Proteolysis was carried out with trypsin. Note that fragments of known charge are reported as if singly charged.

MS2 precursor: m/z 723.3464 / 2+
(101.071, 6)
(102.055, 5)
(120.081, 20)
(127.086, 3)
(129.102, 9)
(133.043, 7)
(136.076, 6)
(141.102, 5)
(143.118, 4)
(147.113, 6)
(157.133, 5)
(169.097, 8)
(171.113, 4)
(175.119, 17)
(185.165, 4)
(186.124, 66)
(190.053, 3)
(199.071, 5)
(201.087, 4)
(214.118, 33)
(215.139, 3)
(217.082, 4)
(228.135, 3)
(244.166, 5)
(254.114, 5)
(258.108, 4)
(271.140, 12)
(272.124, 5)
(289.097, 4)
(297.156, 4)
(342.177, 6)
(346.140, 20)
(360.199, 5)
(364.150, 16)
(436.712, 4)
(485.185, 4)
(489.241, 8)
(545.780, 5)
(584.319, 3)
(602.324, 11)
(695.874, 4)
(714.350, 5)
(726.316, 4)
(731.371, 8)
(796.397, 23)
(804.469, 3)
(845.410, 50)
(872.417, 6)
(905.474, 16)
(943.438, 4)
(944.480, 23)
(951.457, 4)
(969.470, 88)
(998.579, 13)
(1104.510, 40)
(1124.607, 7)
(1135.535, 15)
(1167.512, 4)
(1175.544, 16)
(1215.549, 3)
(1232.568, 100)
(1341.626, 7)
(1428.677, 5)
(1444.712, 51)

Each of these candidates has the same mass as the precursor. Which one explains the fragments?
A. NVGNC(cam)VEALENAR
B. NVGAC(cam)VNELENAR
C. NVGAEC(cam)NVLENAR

B fits best.

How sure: 99%
Annotated peaks:
y11 1232.568
a2 186.124
y7 845.410
y9 1104.510
b2 214.118
y8 944.480
y1 175.119
y10 1175.544
b3 271.140
y5 602.324
y6 731.371
y4 489.241
C(cam) immonium 133.043
b4 342.177
b3-NH3 254.114
y3 360.199
E immonium 102.055
internal-GAC(cam) 289.097
b5-NH3 485.185
internal-VGA 228.135
y5-H2O 584.319
y11-NH3 1215.549